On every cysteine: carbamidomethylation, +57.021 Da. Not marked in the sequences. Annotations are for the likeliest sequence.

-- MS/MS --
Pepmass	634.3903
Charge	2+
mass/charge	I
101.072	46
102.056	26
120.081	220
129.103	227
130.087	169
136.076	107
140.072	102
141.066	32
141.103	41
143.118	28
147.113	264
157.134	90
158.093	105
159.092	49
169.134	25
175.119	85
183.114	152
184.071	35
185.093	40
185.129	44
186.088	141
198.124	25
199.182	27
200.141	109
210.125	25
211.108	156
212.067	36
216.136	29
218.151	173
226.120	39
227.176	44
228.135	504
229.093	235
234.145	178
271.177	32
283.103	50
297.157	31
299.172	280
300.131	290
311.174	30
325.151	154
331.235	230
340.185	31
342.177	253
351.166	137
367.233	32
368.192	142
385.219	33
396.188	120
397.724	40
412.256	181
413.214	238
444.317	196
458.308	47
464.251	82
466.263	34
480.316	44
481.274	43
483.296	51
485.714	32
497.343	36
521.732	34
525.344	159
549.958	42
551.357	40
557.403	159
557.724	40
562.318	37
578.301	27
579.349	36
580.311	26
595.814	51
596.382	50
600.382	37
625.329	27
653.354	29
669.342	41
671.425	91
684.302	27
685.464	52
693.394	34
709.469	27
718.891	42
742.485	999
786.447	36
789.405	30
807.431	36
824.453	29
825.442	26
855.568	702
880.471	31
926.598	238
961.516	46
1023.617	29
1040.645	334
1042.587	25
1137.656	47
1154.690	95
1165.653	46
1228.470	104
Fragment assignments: 742.485 y7+ | 855.568 y8+ | 228.135 b2+ | 1040.645 y10+ | 300.131 int NNA | 299.172 int NAL | 147.113 y1+ | 342.177 b3+ | 413.214 b4+ | 926.598 y9+ | 229.093 int NN | 331.235 y3+ | 129.103 y1-H2O+ | 444.317 y4+ | 412.256 int LGQL | 218.151 y2+ | 130.087 y1-NH3+ | 557.403 y5+ | 211.108 b2-NH3+ | 325.151 b3-NH3+ | 186.088 int NA | 396.188 b4-NH3+ | 200.141 a2+ | 158.093 int NA-CO | 1154.690 y11+ | 157.134 int AL-CO | 685.464 y6+ | 1137.656 y11-NH3+ | 101.072 imm Q | 185.129 int AL | 227.176 int LL | 807.431 b8-NH3+ | 385.219 a4+ | 1023.617 y10-NH3+ | 824.453 b8+ | 199.182 int LL-CO | 210.125 b2-H2O+
Best hit: INNALGQLLLAK
Confidence in the match: 0.99
Modifications: none; Monoisotopic mass: 1266.7660 Da; Mass error: +0.1 ppm; Cleavages seen: 11 of 11; Organism: Verticillium dahliae; Order not shown by the fragments: none

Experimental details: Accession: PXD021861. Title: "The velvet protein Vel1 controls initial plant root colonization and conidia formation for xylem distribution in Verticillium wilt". The sample was sourced from Verticillium dahliae JR2. Sample details: strain: JR2; material: mycelium; medium: potato dextrose medium; time: 72 h growth; extract: GFP-Trap affinity pull-down. Peptides were produced with trypsin as the protease. Mass spectrometer: Q Exactive HF. Fragment m/z values are singly charged equivalents where a charge could be assigned, and as recorded otherwise.